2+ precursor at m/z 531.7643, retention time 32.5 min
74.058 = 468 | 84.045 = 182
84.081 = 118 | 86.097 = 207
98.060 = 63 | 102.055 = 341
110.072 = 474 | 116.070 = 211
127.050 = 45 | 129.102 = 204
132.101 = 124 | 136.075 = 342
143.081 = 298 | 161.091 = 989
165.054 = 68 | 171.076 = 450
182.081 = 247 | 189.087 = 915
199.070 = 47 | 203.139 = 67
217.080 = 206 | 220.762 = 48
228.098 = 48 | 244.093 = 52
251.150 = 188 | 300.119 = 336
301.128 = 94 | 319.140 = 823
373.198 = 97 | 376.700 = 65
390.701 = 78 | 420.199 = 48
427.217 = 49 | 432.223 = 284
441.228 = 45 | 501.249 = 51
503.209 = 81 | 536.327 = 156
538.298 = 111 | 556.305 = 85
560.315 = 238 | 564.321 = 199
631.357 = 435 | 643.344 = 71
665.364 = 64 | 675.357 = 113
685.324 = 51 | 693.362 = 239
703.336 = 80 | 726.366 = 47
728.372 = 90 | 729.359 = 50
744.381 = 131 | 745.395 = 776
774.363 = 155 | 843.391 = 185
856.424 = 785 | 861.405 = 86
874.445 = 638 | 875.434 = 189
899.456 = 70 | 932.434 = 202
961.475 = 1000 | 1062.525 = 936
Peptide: TSENAKLHY
Assignment confidence: firm, 99%
Mods: none; Formula: C46H71N13O16; Explained intensity: 74%; Bonds covered: 8 of 8; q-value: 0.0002; Source protein: HEAT repeat-containing protein 5A (HEATR5A, Q86XA9); Residues: 1483-1491; Species: Homo sapiens; Neutral mass: 1061.514 Da; Order taken from the database: none
Peak assignments:
m/z 84.045: immonium E-18
m/z 84.081: immonium K-17
m/z 86.097: immonium L/I
m/z 102.055: immonium E
m/z 110.072: immonium H
m/z 136.075: immonium Y
m/z 161.091: a2
m/z 171.076: b2-18
m/z 182.081: y1
m/z 189.087: b2
m/z 199.070: SE-18 internal
m/z 217.080: SE internal
m/z 244.093: EN internal
m/z 251.150: LH internal
m/z 300.119: b3-18
m/z 301.128: y2-18
m/z 319.140: y2
m/z 373.198: y6^2
m/z 432.223: y3
m/z 441.228: b8^2
m/z 503.209: b5
m/z 560.315: y4
m/z 631.357: y5
m/z 726.366: b7-18
m/z 728.372: y6-17
m/z 744.381: b7
m/z 745.395: y6
m/z 856.424: y7-18
m/z 874.445: y7
m/z 961.475: y8
m/z 1062.525: precursor

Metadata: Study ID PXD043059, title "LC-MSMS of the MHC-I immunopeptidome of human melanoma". The sample originates from Homo sapiens. Conditions of this sample: extract: MHC class I immunoprecipitated peptides. Digestion protocol: none (no protease). The spectra were recorded on orbitrap.